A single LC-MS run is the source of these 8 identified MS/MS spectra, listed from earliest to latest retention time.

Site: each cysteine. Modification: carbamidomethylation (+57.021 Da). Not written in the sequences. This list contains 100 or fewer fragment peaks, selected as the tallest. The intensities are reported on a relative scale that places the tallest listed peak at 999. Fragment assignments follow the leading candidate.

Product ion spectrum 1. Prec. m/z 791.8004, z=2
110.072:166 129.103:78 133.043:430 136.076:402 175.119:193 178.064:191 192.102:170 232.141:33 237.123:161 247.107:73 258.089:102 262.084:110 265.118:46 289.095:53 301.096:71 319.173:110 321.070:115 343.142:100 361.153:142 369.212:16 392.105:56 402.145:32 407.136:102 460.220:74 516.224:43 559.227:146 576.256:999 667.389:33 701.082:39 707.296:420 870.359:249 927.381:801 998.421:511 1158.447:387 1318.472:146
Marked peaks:
m/z 576.26: y5
m/z 927.38: y8
m/z 998.42: y9
m/z 133.04: C(cam) immonium
m/z 707.30: y6
m/z 136.08: Y immonium
m/z 1158.45: y10
m/z 870.36: y7
m/z 175.12: y1
m/z 237.12: a2
m/z 1318.47: y11
m/z 559.23: y5-NH3
m/z 321.07: internal CC
m/z 319.17: y3
m/z 262.08: internal TC
m/z 407.14: b3-H2O
m/z 258.09: internal PC
m/z 247.11: b2-H2O
m/z 392.11: internal CCA
m/z 289.10: internal CAG
m/z 265.12: b2
m/z 232.14: y2
m/z 402.15: internal PCSG
Interpretation: YTCCAGYMPCSGR
Confidence: very strong
Could also be: none

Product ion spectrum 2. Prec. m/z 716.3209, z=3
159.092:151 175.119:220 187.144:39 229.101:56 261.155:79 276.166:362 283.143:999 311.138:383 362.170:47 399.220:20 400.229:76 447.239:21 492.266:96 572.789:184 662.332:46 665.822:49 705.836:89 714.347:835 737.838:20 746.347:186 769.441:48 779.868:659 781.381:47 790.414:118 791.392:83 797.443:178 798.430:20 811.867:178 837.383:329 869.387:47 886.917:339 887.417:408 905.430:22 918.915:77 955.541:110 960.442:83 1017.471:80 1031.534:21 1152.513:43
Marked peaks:
m/z 283.14: a2
m/z 714.35: y13-CH4SO²⁺
m/z 779.87: y14-CH4SO²⁺
m/z 887.42: y8-H2O
m/z 311.14: b2
m/z 276.17: y2
m/z 886.92: y16-CH4SO²⁺
m/z 837.38: y15-CH4SO²⁺
m/z 175.12: y1
m/z 746.35: y13²⁺
m/z 811.87: y14²⁺
m/z 790.41: y7
m/z 918.92: y16²⁺
m/z 229.10: internal MP
m/z 362.17: internal FVD
m/z 869.39: y15²⁺
m/z 905.43: y8
m/z 737.84: y13-NH3²⁺
Interpretation: YFVDMPGEM[+15.9949]RDQGVTETR
Confidence: strong
Could also be: none

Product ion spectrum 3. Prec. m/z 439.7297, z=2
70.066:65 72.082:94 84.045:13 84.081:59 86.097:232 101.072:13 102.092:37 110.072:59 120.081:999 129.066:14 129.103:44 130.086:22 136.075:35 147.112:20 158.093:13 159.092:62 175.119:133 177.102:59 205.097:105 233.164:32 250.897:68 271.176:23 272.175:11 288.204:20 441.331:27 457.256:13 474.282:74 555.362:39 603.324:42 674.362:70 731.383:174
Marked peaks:
m/z 120.08: F immonium
m/z 86.10: L/I immonium
m/z 731.38: y6
m/z 175.12: y1
m/z 205.10: b2
m/z 474.28: y3
m/z 674.36: y5
m/z 159.09: W immonium
m/z 177.10: a2
m/z 603.32: y4
m/z 271.18: y2-NH3
m/z 288.20: y2
m/z 129.07: internal GA
m/z 158.09: y1-NH3
m/z 84.05: E-H2O immonium
m/z 457.26: y3-NH3
m/z 101.07: internal GA-CO
Interpretation: FGAEWLR
Confidence: very strong
Could also be: none

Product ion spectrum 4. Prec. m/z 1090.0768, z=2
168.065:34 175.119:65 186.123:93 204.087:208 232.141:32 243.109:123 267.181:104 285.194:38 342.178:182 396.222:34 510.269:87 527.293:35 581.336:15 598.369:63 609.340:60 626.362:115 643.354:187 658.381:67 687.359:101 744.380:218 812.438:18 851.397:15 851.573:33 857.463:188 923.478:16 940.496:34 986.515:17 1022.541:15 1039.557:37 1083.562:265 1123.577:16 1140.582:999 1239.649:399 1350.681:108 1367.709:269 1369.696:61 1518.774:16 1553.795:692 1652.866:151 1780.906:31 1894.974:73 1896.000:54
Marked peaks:
m/z 1140.58: y12
m/z 1553.80: y15
m/z 1239.65: y13
m/z 1367.71: y14
m/z 1083.56: y11
m/z 744.38: y8
m/z 857.46: y9
m/z 342.18: internal VNQ
m/z 1652.87: y16
m/z 243.11: internal NQ
m/z 626.36: b6
m/z 1350.68: y14-NH3
m/z 267.18: b3-H2O
m/z 687.36: y7
m/z 186.12: b2
m/z 510.27: b5-NH3
m/z 1894.97: y18
m/z 175.12: y1
m/z 598.37: a6
m/z 609.34: b6-NH3
m/z 285.19: b3
m/z 1039.56: b9
m/z 527.29: b5
m/z 940.50: b8
m/z 232.14: y2
m/z 1780.91: y17
m/z 812.44: b7
m/z 986.52: y10
m/z 923.48: b8-NH3
m/z 1022.54: b9-NH3
Interpretation: GKVNQVWQVGPELGPGGMIGR
Confidence: very strong
Could also be: none

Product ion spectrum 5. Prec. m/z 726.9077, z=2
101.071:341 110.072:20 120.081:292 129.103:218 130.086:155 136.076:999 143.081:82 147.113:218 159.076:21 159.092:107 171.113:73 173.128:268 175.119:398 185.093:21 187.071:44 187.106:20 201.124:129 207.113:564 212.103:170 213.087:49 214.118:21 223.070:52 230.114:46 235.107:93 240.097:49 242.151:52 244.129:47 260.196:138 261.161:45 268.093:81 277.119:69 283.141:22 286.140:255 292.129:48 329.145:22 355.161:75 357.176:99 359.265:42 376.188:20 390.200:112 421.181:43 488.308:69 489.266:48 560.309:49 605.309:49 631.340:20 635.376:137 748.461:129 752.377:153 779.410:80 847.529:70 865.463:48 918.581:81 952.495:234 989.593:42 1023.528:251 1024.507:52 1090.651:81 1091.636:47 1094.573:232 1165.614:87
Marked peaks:
m/z 136.08: Y immonium
m/z 207.11: a2
m/z 101.07: Q immonium
m/z 120.08: F immonium
m/z 147.11: y1
m/z 129.10: y1-H2O
m/z 212.10: internal QT-H2O
m/z 130.09: y1-NH3
m/z 260.20: y2
m/z 635.38: y5
m/z 748.46: y6
m/z 390.20: internal LFE
m/z 235.11: b2
m/z 143.08: internal AA
m/z 1090.65: y10
m/z 171.11: internal AV
m/z 847.53: y7
m/z 277.12: internal FE
m/z 488.31: y4
m/z 242.15: internal AAV
m/z 292.13: internal YQ
m/z 244.13: internal TAA
m/z 230.11: internal QT
m/z 261.16: internal LF
m/z 989.59: y9
m/z 359.27: y3
m/z 376.19: internal FEV
Interpretation: AYQTAAVLFEVLK
Confidence: very strong
Could also be: none
Another precursor seems to contribute: ADVAAASIFAIMDR (2+, m/z 725.87): y1 175.12, b2 187.07, b3 286.14, b4 357.18, y5 605.31, y6 752.38, y7 865.46, y8 952.50, y9 1023.53, y10 1094.57

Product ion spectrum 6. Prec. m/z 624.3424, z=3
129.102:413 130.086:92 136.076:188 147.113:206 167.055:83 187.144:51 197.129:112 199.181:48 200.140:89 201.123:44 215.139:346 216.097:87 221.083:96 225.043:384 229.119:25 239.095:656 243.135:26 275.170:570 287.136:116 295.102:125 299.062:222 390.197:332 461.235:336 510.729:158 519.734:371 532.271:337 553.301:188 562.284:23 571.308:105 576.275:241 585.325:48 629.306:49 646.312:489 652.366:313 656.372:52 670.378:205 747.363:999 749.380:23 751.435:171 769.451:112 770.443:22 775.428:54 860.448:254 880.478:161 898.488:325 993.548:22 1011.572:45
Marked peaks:
m/z 747.36: y8
m/z 275.17: y3
m/z 646.31: y7
m/z 129.10: y1-H2O
m/z 215.14: a2
m/z 532.27: y6
m/z 461.24: y5
m/z 390.20: y4
m/z 898.49: b8
m/z 652.37: b6-H2O
m/z 860.45: y9
m/z 147.11: y1
m/z 670.38: b6
m/z 553.30: b5-H2O
m/z 751.44: b7-H2O
m/z 880.48: b8-H2O
m/z 287.14: internal TNA
m/z 769.45: b7
m/z 571.31: b5
m/z 130.09: y1-NH3
m/z 200.14: y2-H2O
m/z 216.10: internal TN
m/z 1011.57: b9
m/z 201.12: y2-NH3
m/z 243.14: b2
m/z 229.12: internal EV
Interpretation: ELAKEVVELLTNAADGAK
Confidence: very strong
Could also be: none

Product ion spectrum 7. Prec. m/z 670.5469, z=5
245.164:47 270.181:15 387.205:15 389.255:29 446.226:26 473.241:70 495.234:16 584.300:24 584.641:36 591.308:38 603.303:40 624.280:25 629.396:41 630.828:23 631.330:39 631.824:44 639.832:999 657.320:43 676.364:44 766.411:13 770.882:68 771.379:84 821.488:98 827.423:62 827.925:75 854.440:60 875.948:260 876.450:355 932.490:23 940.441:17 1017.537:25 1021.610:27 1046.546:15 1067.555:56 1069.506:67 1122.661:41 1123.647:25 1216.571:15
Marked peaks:
m/z 639.83: y11²⁺
m/z 876.45: y15²⁺ M+1
m/z 875.95: y15²⁺
m/z 771.38: y13²⁺ M+1
m/z 827.93: y14²⁺ M+1
m/z 473.24: internal PLFD
m/z 770.88: y13²⁺
m/z 1069.51: b10
m/z 827.42: y14²⁺
m/z 676.36: y6
m/z 657.32: b7
m/z 603.30: internal PPRHD
m/z 591.31: y10²⁺
m/z 389.26: y3
m/z 446.23: b4
m/z 624.28: internal PGGPWE
m/z 1017.54: y18²⁺
m/z 584.30: y15³⁺
m/z 630.83: y11-H2O²⁺
m/z 932.49: y16²⁺
m/z 495.23: internal PGGPW
m/z 270.18: internal VGL
m/z 1216.57: b11
Interpretation: TKESPGGPWEFVGLLPLFDPPRHDSAETIR
Confidence: strong
Could also be: none

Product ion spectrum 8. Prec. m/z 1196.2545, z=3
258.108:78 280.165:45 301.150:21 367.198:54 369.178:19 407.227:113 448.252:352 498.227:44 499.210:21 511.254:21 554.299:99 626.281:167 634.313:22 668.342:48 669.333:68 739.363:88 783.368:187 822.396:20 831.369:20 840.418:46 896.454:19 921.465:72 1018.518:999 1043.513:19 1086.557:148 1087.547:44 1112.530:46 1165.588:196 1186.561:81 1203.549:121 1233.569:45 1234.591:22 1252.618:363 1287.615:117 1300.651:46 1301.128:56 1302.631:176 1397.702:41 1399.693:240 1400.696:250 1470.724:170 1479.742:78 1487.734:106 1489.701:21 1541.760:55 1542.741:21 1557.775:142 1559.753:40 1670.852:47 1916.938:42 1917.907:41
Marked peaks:
m/z 1018.52: y10
m/z 1252.62: y12
m/z 448.25: y4
m/z 1400.70: y13 M+1
m/z 1399.69: y13
m/z 1165.59: y11
m/z 1470.72: y14
m/z 1086.56: b11
m/z 1557.78: y15
m/z 258.11: internal ADA
m/z 921.47: y9
m/z 1670.85: y16
m/z 1916.94: b18
m/z 634.31: y6
m/z 301.15: internal TAQ
m/z 499.21: b5-H2O
Interpretation: ETAQSITGAARPWGDFLDLSAFSFPSSIADATTR
Confidence: strong
Could also be: none

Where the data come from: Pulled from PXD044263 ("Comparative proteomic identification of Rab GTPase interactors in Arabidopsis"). The sample was prepared from Arabidopsis thaliana. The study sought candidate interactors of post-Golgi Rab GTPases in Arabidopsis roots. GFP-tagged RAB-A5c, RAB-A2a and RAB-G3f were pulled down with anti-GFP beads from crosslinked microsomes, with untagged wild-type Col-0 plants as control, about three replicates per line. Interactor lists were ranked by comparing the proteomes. Sample details: strain: Col-0; material: roots; treatment: naphthyl acetic acid; dose: 5 µM; time: 3 days after treatment (17 days growth); medium: 0.3x Murashige and Skoog, 1% sucrose, liquid; extract: anti-GFP co-immunoprecipitation of crosslinked microsomes. The peptides come from proteins digested with trypsin. Data acquired on Q Exactive.